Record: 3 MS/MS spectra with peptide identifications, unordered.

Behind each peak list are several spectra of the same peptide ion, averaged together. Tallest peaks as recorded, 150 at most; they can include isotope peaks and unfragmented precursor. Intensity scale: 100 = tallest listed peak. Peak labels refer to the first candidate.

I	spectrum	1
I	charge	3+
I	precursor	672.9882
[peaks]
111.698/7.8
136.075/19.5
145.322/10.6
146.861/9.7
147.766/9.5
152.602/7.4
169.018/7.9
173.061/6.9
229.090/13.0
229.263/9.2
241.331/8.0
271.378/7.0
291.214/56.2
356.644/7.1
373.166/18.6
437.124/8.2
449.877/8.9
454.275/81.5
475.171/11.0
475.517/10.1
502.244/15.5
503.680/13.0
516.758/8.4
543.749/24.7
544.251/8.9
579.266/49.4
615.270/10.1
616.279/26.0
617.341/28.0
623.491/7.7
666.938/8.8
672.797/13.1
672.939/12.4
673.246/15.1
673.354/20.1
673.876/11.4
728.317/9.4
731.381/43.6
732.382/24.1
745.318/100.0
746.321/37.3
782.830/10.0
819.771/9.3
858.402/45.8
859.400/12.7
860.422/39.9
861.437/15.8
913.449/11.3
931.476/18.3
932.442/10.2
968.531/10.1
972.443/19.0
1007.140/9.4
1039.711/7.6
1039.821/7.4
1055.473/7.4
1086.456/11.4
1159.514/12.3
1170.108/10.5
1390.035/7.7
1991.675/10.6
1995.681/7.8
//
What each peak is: 291.21 (y1); 454.28 (y2); 617.34 (y3); 731.38 (y4); 860.42 (y5); 616.28 (b4); 745.32 (b5); 858.40 (b6); 972.44 (b7); 913.45 (y6-H2O); 229.09 (internal NN); 136.08 (immonium Y); 732.38 (y4 isotope); 746.32 (b5 isotope); 859.40 (b6 isotope); 861.44 (y5 isotope)
Ranking:
* (+144.10)-ENNNEINNAENYYK(+144.10) (99%)
Modifications: an iTRAQ 4-plex tag on the N-terminus and an iTRAQ 4-plex tag on K14
Theoretical neutral mass: 2015.9428 Da

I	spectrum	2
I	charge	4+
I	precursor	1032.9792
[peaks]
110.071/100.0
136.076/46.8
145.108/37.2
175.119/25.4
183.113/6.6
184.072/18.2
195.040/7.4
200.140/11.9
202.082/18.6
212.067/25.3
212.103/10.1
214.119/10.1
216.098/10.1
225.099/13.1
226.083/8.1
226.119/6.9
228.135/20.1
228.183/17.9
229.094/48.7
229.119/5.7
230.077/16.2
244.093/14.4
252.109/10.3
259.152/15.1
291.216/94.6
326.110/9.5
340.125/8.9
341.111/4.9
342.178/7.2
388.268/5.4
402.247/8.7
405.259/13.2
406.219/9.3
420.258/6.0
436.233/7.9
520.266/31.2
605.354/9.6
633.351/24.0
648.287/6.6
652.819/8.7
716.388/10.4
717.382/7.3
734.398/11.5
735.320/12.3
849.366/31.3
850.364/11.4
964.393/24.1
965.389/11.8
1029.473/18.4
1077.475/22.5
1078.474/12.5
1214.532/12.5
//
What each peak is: 175.12 (y1); 648.29 (y5); 735.32 (y6); 849.37 (y7); 964.39 (y8); 1077.48 (y9); 1214.53 (y10); 406.22 (b2); 520.27 (b3); 633.35 (b4); 734.40 (b5); 436.23 (b6^2+); 716.39 (b5-H2O); 717.38 (b5-NH3); 605.35 (a4); 342.18 (internal NNI); 110.07 (immonium H); 145.11 (intact tag); 850.36 (y7 isotope); 965.39 (y8 isotope); 1078.47 (y9 isotope)
Ranking:
* (+144.10)-FNNITHFNNGISHNVNNVSNFSNNAHLDNSNNMNR (90%)
Modifications: an iTRAQ 4-plex tag on the N-terminus
Theoretical neutral mass: 4127.8875 Da

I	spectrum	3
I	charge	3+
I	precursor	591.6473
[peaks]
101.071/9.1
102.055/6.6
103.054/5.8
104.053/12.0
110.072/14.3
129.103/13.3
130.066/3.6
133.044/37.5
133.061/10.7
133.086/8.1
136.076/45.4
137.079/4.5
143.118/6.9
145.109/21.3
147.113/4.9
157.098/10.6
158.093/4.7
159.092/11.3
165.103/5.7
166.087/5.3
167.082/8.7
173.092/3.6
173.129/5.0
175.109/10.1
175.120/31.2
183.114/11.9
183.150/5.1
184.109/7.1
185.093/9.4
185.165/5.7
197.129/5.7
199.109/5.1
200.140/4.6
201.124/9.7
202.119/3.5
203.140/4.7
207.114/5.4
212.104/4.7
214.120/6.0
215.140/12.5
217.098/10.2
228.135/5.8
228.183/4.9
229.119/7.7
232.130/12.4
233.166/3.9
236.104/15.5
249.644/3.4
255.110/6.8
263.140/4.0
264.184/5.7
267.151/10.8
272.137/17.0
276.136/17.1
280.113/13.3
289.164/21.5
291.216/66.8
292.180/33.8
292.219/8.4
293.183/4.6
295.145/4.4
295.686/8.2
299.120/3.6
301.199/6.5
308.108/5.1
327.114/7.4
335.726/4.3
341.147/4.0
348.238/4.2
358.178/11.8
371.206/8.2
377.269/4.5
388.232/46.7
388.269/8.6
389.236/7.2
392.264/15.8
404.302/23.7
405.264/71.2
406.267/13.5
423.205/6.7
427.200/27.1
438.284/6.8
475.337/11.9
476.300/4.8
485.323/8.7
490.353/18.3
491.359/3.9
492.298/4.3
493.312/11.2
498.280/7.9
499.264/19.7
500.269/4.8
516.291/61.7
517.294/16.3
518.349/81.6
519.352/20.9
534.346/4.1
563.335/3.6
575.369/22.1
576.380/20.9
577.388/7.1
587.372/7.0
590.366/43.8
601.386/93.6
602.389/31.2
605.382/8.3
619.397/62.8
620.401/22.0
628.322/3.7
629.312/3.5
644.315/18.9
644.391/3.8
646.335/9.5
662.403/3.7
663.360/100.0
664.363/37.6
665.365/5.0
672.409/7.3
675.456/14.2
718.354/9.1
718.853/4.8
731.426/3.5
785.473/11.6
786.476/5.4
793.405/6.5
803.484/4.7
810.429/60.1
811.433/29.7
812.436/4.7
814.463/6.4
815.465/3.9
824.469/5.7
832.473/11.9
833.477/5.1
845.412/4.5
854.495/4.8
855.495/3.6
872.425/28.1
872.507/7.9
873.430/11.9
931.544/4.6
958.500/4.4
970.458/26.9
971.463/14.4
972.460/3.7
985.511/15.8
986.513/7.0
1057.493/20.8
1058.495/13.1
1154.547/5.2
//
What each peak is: 175.12 (y1); 289.16 (y2); 388.23 (y3); 516.29 (y4); 663.36 (y5); 810.43 (y6); 970.46 (y7); 1057.49 (y8); 1154.55 (y9); 292.18 (b1); 405.26 (b2); 518.35 (b3); 619.40 (b4); 803.48 (b6); 158.09 (y1-NH3); 272.14 (y2-NH3); 371.21 (y3-NH3); 498.28 (y4-H2O); 499.26 (y4-NH3); 646.34 (y5-NH3); 793.41 (y6-NH3); 601.39 (b4-H2O); 785.47 (b6-H2O); 264.18 (a1); 377.27 (a2); 490.35 (a3); 157.10 (internal PS-CO); 167.08 (internal PS-H2O); 185.09 (internal PS); 197.13 (internal LT-H2O); 199.11 (internal TP); 200.14 (internal QV-CO); 214.12 (internal VN); 215.14 (internal LT); 228.14 (internal QV); 267.15 (internal FF-CO); 276.14 (internal FQ); 280.11 (internal C(+57.02)F-CO); 295.15 (internal FF); 308.11 (internal C(+57.02)F); 423.21 (internal FFQ); 101.07 (immonium Q); 133.04 (immonium C(cam)); 145.11 (intact tag); 293.18 (b1 isotope); 389.24 (y3 isotope); 406.27 (b2 isotope); 491.36 (a3 isotope); 500.27 (y4-NH3 isotope); 517.29 (y4 isotope); 519.35 (b3 isotope); 602.39 (b4-H2O isotope); 620.40 (b4 isotope); 664.36 (y5 isotope); 665.37 (y5 2nd isotope); 786.48 (b6-H2O isotope); 811.43 (y6 isotope); 812.44 (y6 2nd isotope); 971.46 (y7 isotope); 972.46 (y7 2nd isotope); 1058.50 (y8 isotope)
Ranking:
* (+144.10)-FLLTPSC(+57.02)FFQVNR (99%)
Modifications: an iTRAQ 4-plex tag on the N-terminus and carbamidomethylation on C7
Theoretical neutral mass: 1771.9201 Da

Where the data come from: The sample originates from Plasmodium falciparum. Fragmentation was done with HCD.